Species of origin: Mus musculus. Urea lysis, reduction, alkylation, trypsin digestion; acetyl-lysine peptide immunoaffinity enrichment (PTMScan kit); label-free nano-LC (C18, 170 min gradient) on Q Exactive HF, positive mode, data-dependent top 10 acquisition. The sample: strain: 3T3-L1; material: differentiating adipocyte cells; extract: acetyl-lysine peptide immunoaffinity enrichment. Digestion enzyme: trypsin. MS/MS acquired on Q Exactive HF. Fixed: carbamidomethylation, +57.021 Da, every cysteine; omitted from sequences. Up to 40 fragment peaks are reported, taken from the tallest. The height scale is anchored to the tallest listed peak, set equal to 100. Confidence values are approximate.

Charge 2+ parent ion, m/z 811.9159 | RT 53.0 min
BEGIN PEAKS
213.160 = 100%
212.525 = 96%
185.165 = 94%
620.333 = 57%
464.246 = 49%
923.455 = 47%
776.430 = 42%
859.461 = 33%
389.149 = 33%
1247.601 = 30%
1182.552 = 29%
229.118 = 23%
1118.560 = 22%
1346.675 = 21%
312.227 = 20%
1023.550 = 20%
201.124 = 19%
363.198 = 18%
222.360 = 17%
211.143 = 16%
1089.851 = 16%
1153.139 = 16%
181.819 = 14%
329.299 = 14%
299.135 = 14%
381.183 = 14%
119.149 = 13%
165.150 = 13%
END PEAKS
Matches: {"LVVECVM[+15.9949]K[+27.9949]GVTSTR": 0.90}
Modified residues: oxidation on M7 and formylation on K8; Theoretical neutral mass: 1621.8168 Da; Precursor mass error: +0.3 ppm; Neutral mass: 1621.817 Da
Peak identities:
mz,ion
185.165,a2
201.124,internal VT
213.160,b2
229.118,internal VE
312.227,b3
363.198,y3
389.149,internal VEC
464.246,y4
620.333,y6
776.430,y7
859.461,y8-CH4SO
923.455,y8
1118.560,y10-CH4SO
1182.552,y10
1247.601,y11-CH4SO
1346.675,y12-CH4SO